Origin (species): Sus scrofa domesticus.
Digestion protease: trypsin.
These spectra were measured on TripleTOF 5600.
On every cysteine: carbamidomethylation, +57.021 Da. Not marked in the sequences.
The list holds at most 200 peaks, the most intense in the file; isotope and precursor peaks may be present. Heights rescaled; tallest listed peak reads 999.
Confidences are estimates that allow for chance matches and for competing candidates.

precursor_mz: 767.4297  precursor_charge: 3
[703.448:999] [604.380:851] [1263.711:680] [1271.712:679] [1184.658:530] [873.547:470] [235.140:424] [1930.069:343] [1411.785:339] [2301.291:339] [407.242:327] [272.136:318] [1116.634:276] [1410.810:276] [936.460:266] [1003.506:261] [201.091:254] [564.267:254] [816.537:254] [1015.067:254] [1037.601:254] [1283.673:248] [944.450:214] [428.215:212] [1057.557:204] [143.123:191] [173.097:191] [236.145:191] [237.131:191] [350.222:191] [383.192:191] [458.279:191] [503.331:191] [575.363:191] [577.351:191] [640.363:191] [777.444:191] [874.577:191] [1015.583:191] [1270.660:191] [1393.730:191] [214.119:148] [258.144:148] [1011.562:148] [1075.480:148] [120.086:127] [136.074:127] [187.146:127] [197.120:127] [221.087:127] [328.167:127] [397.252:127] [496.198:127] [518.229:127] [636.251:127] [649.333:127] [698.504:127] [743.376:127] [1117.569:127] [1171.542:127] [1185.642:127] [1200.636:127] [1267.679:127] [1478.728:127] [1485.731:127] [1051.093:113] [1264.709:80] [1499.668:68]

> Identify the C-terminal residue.
Lysine, i.e. K.

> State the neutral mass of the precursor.
It comes to 2299.267 Da, via (m/z − 1.00728) × 3.

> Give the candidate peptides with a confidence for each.
- AEAVGLVHLFFQDGLVTVTRK (99%)

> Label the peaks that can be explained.
b2 201.09
internal LVH 350.22
internal GLVH 407.24
b5 428.22
y4 503.33
y5 604.38
b7 640.36
y6 703.45
y7 816.54
y8 873.55
y18^2 1015.07
y10 1116.63
b11 1184.66
y11 1263.71
y11+i 1264.71
y12-17 1393.73
y17 1930.07

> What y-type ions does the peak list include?
y4, y5, y6, y7, y8, y10, y11, y17 and y18.

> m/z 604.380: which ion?
For m/z 604.380, the assignment is y5: the last 5 residues (TVTRK), charge 1+.

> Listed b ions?
b2, b5, b7 and b11.

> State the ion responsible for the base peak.
The ion y6 accounts for m/z 703.448: the last 6 residues (VTVTRK), charge 1+.